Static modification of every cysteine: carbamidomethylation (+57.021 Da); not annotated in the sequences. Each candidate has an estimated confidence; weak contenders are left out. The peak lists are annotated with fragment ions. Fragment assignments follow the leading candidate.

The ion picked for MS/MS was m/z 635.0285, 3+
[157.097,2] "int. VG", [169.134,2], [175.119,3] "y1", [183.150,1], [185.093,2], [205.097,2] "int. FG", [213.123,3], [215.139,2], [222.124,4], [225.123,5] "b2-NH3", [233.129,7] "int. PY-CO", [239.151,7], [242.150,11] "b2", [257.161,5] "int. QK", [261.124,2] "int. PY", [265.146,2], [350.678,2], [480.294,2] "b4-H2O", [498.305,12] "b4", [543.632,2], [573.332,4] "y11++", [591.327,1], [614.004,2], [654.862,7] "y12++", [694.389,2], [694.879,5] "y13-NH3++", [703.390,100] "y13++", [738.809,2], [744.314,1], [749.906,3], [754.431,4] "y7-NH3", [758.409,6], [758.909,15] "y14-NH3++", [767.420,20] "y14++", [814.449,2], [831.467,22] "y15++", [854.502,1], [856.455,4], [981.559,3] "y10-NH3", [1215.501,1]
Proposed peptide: LQKQPYFGAVVGRVANR (0.90)
Mods: none
Elemental formula: C86H139N27O22
Calculated mass: 1902.0588 Da
Precursor error: +2.6 ppm
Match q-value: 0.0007
Source protein: Galactose mutarotase (Galm, Q8K157)
Organism: Mus musculus
Order not fixed by the main ion series: L1-Q2, F7-N16

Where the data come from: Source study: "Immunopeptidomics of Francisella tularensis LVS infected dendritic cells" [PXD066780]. Protease digestion: not performed. Instrument of acquisition: Q Exactive.